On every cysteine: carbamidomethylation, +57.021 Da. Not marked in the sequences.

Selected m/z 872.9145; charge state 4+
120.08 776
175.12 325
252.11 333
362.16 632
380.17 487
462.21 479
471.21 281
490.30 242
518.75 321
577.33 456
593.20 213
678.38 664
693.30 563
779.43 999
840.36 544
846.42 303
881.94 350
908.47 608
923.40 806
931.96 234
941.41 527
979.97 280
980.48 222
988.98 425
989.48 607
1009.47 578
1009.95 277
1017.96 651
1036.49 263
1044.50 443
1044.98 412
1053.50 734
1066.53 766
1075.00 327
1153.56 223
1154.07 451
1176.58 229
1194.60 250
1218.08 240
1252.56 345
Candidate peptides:
- HNQQSEFTVESLIATVTDM[+15.9949]FGAGTETTSTTLR (probable)
Mods: oxidation on M19
Elemental formula: C147H234N40O56S
Precursor error: -3.6 ppm
Explained intensity: 35%
Bonds covered: 9 of 31
Organism: Homo sapiens
Annotated peaks: 120.08 (imm(F)); 175.12 (y1); 252.11 (b2); 362.16 (b3-H2O); 380.17 (b3); 490.30 (y4); 577.33 (y5); 678.38 (y6); 779.43 (y7); 908.47 (y8); 1036.49 (y20-NH3 2+); 1176.58 (y12-H2O); 1194.60 (y12)

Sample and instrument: Sampled organism(s): Homo sapiens. Proteins were digested with trypsin. Peptides were fragmented with HCD.